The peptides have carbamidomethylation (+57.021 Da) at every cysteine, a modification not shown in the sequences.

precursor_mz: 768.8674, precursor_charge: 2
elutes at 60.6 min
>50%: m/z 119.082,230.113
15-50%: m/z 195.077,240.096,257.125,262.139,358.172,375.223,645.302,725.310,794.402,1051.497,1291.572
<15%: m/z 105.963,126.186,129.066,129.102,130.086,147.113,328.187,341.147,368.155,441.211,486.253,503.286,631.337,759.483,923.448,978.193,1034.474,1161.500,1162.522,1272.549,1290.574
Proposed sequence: TQQQQEYQQLDK
Certainty: 99%
Alternatives: none close
Modified residues: none | Chemical formula: C64H101N19O25 | Monoisotopic mass: 1535.7216 Da | Bonds covered: 10 of 11 | Source protein: Enhancer of mRNA-decapping protein 4 WD40 repeat region domain-containing protein (TRIADDRAFT_59925, B3S6T8) | Neutral mass: 1535.720 Da | Order taken from the database: T1-Q2
Fragment ions: {"y1": 147.113, "y2": 262.139, "y3": 375.223, "y4": 503.286, "y5": 631.337, "y6": 794.402, "y7": 923.448, "y8": 1051.497, "b2": 230.113, "b3": 358.172, "b9": 1162.522, "y1-H2O": 129.102, "y1-NH3": 130.086, "y4-NH3": 486.253, "y10-NH3": 1290.574, "y10-H2O^2+": 645.302, "b3-NH3": 341.147, "b6-H2O": 725.310, "internal QQ": 257.125, "y10-NH3 iso1": 1291.572}

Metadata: Sample source (organism): Trichoplax sp. H2. The sample: material: whole animals. The protein sample was treated with trypsin for digestion. Fragmentation by HCD; spectra measured on Q Exactive.